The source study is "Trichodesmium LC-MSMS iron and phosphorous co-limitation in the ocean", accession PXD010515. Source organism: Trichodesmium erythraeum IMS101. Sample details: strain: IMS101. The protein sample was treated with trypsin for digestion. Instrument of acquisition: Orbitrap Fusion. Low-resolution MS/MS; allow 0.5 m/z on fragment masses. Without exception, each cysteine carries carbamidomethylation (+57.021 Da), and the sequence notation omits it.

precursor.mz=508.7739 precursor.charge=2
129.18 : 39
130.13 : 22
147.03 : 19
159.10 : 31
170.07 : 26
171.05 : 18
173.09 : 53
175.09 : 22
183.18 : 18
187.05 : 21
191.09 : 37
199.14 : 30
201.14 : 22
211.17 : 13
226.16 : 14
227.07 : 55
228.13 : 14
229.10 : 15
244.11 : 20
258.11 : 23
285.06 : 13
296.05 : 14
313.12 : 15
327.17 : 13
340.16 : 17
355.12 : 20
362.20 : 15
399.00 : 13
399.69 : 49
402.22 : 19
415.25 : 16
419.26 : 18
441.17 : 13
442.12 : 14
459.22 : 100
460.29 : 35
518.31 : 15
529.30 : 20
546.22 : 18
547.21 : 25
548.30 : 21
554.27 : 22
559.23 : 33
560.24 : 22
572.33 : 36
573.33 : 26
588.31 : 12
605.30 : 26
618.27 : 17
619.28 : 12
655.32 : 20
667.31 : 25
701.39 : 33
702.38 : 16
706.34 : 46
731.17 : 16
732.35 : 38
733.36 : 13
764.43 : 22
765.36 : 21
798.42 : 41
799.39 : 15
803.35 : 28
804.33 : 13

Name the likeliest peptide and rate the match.
AFPEIPSQK, very high, 99%

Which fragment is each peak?
  459.22 y4
  399.69 y7++
  798.42 y7
  129.18 y1-H2O
  191.09 a2
  572.33 y5
  460.29 y4 M+1
  701.39 y6
  258.11 y2-NH3
  201.14 b2-H2O
  655.32 b6
  147.03 y1
  702.38 y6 M+1
  362.20 y3
  799.39 y7 M+1

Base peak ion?
m/z 459.22 is identified as y4, representing the last 4 residues (PSQK), charge 1+.

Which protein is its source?
KAP NTPase domain-containing protein (Tery_3770, Q10Y56), residues 318 to 326.